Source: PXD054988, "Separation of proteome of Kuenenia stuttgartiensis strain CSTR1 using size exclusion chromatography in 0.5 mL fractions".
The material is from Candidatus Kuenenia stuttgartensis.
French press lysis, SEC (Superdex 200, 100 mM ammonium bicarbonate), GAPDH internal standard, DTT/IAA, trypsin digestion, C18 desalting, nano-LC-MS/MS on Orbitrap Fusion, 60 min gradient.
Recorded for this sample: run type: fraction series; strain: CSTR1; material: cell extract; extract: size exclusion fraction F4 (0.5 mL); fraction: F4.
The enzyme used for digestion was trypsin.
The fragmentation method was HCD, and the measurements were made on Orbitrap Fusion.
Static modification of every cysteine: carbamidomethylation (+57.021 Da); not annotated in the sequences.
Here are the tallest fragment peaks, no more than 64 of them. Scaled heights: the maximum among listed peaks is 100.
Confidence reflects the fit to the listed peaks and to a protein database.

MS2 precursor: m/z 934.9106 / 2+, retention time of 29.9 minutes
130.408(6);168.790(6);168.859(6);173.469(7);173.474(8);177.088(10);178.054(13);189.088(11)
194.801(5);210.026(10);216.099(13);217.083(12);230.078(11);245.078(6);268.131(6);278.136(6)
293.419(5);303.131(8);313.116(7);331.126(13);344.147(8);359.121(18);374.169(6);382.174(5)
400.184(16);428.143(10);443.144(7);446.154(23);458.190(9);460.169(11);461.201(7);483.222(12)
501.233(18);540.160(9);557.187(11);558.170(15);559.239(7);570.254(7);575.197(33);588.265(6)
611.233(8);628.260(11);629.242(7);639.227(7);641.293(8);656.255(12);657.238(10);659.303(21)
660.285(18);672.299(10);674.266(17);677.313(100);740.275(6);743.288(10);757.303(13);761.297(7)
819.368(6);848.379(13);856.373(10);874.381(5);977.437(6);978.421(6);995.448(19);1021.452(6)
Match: DTNDEVSLFGNPTSNTSA
Confidence in the match: 0.99
Modified residues: none; Elemental formula: C76H117N21O34; Precursor error: -0.3 ppm; Share of listed intensity explained: 74%; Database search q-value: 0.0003; Source protein: S-layer protein (KsCSTR_09970, A0A6G7GLF5); Protein's organism: Kuenenia stuttgartiensis; Specificity: one end was not made by the enzyme; Order not fixed by the main ion series: D1-T2, G10-N11, P12-N15, S17-A18
Peak identities: 177.088 y2, 278.136 y3, 677.313 y7, 848.379 y9, 995.448 y10, 217.083 b2, 331.126 b3, 446.154 b4, 575.197 b5, 674.266 b6, 761.297 b7, 874.381 b8, 1021.452 b9, 374.169 y4-H2O, 461.201 y5-H2O, 659.303 y7-H2O, 660.285 y7-NH3, 977.437 y10-H2O, 978.421 y10-NH3, 313.116 b3-H2O, 428.143 b4-H2O, 557.187 b5-H2O, 558.170 b5-NH3, 656.255 b6-H2O, 657.238 b6-NH3, 743.288 b7-H2O, 856.373 b8-H2O, 189.088 a2, 303.131 a3, 216.099 TN internal, 230.078 ND internal, 245.078 DE internal, 344.147 DEV internal, 359.121 NDE internal, 400.184 NPTS internal, 458.190 NDEV internal, 460.169 TNDE internal, 501.233 PTSNT internal, 588.265 PTSNTS internal